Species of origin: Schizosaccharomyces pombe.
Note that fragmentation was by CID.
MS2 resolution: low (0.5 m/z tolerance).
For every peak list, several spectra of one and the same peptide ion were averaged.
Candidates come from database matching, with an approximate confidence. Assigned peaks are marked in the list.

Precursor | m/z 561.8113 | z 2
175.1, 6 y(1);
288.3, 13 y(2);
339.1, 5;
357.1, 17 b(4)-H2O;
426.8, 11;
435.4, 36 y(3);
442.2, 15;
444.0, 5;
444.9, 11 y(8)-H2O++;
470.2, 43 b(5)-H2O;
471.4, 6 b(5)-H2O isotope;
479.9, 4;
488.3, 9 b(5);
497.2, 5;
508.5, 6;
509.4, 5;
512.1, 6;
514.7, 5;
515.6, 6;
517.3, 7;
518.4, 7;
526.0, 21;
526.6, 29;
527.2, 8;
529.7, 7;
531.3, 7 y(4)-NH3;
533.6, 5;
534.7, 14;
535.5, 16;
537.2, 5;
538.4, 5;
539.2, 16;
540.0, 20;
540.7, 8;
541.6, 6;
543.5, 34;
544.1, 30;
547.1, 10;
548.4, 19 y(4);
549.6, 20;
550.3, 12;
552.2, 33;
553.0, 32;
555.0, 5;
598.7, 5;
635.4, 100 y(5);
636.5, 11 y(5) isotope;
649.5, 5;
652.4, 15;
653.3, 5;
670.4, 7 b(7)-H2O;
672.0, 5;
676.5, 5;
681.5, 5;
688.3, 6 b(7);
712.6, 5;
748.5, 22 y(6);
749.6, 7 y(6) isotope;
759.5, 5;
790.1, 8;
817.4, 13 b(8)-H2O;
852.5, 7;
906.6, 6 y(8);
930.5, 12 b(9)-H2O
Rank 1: ESSAISLFLR (prob. 0.99)
Monoisotopic mass: 1121.6081 Da; Taxon: Schizosaccharomyces pombe